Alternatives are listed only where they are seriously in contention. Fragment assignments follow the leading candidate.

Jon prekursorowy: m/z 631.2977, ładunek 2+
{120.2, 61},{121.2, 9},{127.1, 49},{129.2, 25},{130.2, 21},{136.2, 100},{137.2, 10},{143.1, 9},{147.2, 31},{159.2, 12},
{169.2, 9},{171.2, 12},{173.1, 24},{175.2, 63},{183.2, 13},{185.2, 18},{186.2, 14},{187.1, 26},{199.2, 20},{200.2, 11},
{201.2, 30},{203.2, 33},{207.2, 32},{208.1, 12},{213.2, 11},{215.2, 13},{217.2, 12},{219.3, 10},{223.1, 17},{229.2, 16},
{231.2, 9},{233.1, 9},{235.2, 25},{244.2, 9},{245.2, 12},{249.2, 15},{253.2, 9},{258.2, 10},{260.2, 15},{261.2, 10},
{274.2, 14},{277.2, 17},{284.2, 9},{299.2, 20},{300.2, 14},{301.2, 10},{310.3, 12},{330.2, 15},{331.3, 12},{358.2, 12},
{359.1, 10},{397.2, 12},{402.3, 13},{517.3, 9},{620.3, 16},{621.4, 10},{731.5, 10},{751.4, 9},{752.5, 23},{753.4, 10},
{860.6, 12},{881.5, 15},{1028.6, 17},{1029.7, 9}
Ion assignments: y1 175.2, y2 274.2, y6 620.3, y7 751.4, b2 235.2, y3-NH3 358.2, b2-H2O 217.2, a2 207.2, immonium F 120.2
Interpretation: YAFEMASSTVR - 98%
Monoisotopic mass: 1260.5809 Da
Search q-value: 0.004
Taxon: Apis mellifera
Precursor neutral mass: 1260.581 Da
Cleavage: one end was not made by the enzyme
Order taken from the database: Y1-A2, F3-E4, A6-T9

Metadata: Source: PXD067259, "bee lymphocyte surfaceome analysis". The sample was prepared from Apis mellifera. Proteins were subjected to digestion with trypsin. Recorded with HCD fragmentation (instrument: Orbitrap Exploris 240). MS2 resolution: low (0.5 m/z tolerance).